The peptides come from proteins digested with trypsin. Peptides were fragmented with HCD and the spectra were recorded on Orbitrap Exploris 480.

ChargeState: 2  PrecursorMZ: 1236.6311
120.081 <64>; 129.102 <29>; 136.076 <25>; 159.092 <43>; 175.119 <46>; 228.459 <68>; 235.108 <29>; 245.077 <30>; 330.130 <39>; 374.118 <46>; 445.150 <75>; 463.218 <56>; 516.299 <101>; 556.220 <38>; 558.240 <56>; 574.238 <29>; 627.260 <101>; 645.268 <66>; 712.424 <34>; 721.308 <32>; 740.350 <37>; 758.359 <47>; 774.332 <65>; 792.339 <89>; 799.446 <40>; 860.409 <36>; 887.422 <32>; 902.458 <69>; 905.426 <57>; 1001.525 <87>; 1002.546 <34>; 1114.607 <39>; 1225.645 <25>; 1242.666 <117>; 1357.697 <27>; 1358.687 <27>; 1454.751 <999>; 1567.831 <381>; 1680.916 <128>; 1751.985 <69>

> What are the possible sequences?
{"FSLDEEAILPDQIVCSPVPMLR": "almost certain"}

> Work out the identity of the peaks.
1454.75 = y13, 1567.83 = y14, 1680.92 = y15, 1242.67 = y11, 516.30 = y4, 792.34 = b7, 1001.53 = y9, 902.46 = y8, 774.33 = b7-H2O, 120.08 = immonium F, 905.43 = b8, 463.22 = b4, 374.12 = internal DEE, 175.12 = y1, 799.45 = y7, 1114.61 = y10, 330.13 = internal EEA, 712.42 = y6, 887.42 = b8-H2O, 721.31 = b6, 245.08 = internal DE, 235.11 = b2, 1357.70 = y12, 1225.65 = y11-NH3

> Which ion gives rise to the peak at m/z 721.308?
What appears at m/z 721.308 is b6, namely the first 6 residues (FSLDEE), charge 1+.

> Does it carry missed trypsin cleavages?
No, none.

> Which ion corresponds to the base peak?
The ion observed at m/z 1454.751 is y13. It represents the last 13 residues (PDQIVCSPVPMLR), charge 1+.

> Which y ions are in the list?
y1, y4, y6, y7, y8, y9, y10, y11, y12, y13, y14 and y15.